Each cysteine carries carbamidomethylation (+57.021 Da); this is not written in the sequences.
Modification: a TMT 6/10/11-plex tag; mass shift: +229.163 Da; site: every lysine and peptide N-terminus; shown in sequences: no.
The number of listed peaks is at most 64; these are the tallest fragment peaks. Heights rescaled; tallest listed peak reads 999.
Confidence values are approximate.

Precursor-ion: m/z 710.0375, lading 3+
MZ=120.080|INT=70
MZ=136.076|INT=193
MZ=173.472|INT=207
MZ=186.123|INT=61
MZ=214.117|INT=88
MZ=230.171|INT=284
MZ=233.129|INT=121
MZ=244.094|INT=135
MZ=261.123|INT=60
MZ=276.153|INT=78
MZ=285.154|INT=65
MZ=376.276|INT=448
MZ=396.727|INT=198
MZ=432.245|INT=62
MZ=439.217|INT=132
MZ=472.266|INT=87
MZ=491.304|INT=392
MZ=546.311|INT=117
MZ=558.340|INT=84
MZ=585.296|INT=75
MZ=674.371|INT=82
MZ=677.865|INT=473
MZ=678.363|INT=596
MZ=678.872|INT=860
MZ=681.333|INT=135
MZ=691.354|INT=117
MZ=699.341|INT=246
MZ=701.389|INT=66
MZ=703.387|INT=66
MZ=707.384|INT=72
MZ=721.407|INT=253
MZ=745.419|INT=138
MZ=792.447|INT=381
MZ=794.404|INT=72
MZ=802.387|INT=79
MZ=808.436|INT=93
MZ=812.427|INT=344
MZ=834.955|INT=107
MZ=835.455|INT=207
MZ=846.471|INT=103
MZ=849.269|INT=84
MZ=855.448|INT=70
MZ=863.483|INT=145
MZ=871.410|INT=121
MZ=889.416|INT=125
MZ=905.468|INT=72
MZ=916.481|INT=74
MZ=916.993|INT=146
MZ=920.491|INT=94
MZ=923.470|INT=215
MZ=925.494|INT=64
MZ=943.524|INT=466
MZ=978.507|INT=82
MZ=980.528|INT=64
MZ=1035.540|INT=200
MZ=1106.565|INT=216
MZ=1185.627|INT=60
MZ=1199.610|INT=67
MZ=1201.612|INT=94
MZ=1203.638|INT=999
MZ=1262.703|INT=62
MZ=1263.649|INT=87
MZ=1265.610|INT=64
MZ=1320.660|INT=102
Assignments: 376.276 [y1 +K], 491.304 [y2 +D], 808.436 [y4 +VW(+31.99)], 923.470 [y5 +D], 1265.610 [y9], 558.340 [b4], 721.407 [b5 +Y], 792.447 [b6 +A], 863.483 [b7 +A], 920.491 [b8 +G], 1035.540 [b9 +D], 1106.565 [b10 +A], 1320.660 [b12 +VD], 691.354 [y3-18], 905.468 [y5-18], 703.387 [b5-18], 244.094 [int. AGD], 136.076 [imm. Y], 230.171 [whole tag]
Peptide: LGASYAAGDAVDVW(+31.99)DK, probability 0.90
Monoisotopic mass: 2127.0890 Da
Mass error: +0.8 ppm
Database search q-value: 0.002
Residues whose order the peaks leave open: L1-S4, V13-W14

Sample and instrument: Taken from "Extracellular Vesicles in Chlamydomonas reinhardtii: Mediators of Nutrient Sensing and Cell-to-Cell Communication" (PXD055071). Origin (species): Chlamydomonas reinhardtii. Sample details: material: extracellular vesicles from culture medium. Digestion enzyme: trypsin. The peptide ions were fragmented by HCD; the mass spectrometer was Orbitrap Fusion.